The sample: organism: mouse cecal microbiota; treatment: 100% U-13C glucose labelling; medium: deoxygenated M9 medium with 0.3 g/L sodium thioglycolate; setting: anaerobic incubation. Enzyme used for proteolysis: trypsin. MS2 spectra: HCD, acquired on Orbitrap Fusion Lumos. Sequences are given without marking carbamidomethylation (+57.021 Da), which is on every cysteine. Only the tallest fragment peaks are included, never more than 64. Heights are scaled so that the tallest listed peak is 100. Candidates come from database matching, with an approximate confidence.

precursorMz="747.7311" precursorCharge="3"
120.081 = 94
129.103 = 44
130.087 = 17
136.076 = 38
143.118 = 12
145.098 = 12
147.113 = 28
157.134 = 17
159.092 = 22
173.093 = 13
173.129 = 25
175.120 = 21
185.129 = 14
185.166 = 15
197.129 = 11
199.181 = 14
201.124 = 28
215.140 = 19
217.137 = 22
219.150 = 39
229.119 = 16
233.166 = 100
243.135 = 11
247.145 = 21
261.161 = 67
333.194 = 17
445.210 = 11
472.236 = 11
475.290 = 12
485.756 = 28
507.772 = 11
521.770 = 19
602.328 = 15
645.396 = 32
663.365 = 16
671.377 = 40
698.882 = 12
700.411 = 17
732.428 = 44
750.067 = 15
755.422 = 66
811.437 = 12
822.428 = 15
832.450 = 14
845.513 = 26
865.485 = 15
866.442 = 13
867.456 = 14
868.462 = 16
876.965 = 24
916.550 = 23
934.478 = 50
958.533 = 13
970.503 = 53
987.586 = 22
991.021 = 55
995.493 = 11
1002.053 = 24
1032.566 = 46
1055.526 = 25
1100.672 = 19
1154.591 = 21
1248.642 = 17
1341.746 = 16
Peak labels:
147.113 y1 +K
333.194 y2 +W
1341.746 y11
671.377 y11++
755.422 y13++ +PA
876.965 y15++ +NE
934.478 y16++ +D
991.021 y17++ +I
261.161 b2 +LF
129.103 y1-H2O
130.087 y1-NH3
811.437 y14-NH3++
233.166 a2
120.081 imm(F)
159.092 imm(W)
Suggested sequence: LFIDNEPAPGIEKELEIWK, highly likely, 90%
Modifications: none; Bond coverage: 7 of 18; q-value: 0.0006; Measured neutral mass: 2240.171 Da